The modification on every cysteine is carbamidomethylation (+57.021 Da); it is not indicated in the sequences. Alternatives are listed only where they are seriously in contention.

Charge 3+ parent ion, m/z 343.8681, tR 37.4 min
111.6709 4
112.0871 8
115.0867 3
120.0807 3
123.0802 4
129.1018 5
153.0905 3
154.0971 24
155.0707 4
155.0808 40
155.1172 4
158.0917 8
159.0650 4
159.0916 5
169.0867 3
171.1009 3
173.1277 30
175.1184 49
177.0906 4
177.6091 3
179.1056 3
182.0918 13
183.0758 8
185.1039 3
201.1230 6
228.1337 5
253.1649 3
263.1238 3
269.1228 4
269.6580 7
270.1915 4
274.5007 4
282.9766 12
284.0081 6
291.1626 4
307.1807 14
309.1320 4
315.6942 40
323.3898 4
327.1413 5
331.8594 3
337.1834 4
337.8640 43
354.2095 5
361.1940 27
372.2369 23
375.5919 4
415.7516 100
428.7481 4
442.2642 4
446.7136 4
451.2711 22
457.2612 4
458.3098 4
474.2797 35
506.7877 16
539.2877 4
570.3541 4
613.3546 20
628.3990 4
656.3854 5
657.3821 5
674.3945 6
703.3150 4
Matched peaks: 175.1184: y(1) +R, 361.1940: y(2) +W, 474.2797: y(3) +L, 315.6942: y(4)++ +R, 372.2369: y(5)++ +I, 415.7516: y(6)++ +S, 451.2711: y(7)++ +A, 158.0917: y(1)-NH3, 613.3546: y(4)-NH3, 307.1807: y(4)-NH3++, 442.2642: y(7)-H2O++, 182.0918: b(2)-H2O, 183.0758: b(2)-NH3, 269.1228: b(3)-H2O, 539.2877: b(5)-NH3, 269.6580: b(5)-H2O++, 337.8640: p-H2O+++, 173.1277: int. SI-CO, 201.1230: int. SI, 270.1915: int. IR, 112.0871: immonium R-NH3, 159.0916: immonium W
Peptide candidates: {"QASIRLWR": 0.99}
Precursor mass error: -5.3 ppm | Explained intensity: 66% | From protein: Trafficking protein particle complex subunit 12 (TRAPPC12, Q8WVT3) | Taxon: Homo sapiens | Observed mass: 1028.582 Da | Stretches of unproven order: none

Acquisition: Sample organism: Homo sapiens. The enzyme used for digestion was trypsin. The technique used to fragment the peptides was HCD.